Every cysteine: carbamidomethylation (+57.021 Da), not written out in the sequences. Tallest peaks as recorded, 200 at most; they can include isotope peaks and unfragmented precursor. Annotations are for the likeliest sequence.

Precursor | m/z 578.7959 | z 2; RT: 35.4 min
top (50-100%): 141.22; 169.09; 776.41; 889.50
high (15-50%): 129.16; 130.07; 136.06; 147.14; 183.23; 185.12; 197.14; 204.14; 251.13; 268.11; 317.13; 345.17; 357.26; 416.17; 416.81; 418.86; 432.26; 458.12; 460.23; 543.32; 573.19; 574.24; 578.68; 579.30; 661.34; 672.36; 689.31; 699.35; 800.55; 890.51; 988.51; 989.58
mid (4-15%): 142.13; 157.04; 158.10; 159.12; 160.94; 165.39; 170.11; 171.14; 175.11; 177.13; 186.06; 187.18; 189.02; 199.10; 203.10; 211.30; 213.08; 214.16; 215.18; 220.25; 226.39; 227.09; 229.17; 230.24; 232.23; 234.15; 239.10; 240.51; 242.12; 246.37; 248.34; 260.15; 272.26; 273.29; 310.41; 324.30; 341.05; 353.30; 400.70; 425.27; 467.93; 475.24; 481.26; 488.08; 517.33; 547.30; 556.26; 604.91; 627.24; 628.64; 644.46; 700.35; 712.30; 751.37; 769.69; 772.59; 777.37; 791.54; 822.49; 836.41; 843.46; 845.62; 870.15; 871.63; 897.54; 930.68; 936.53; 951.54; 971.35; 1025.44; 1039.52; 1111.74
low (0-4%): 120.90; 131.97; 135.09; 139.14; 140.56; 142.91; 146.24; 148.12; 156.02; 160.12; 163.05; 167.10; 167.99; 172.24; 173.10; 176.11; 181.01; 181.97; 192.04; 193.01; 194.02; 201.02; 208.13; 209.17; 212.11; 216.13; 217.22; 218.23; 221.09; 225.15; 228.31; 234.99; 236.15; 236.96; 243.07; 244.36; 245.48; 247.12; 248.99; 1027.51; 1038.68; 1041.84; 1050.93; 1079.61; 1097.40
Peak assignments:
- y1-H2O, 129.16
- y1-NH3, 130.07
- a2, 141.22
- y1, 147.14
- b2, 169.09
- y2, 204.14
- b3, 268.11
- y3, 317.13
- a4, 353.30
- y4, 432.26
- y10++, 543.32
- y5, 547.30
- y6, 661.34
- y7, 776.41
- y7 isotope, 777.37
- y8, 889.50
- y8 isotope, 890.51
- b9-NH3, 936.53
- y9, 988.51
- y9 isotope, 989.58
Possible identities:
1. APVIDNDDLGK, firm, 99%
Elemental formula: C49H81N13O19 | Intensity explained: 37% | Species: Mycolicibacterium smegmatis | Precursor neutral mass: 1155.577 Da

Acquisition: The analysed material came from Mycolicibacterium smegmatis. Experimental condition: material: whole cells; medium: Middlebrook 7H9; time: mid-exponential phase (OD600 0.8); genotype: wild type. Digest: trypsin. Which instrument? Orbitrap Fusion. Expect fragment mass errors of up to 0.5 m/z.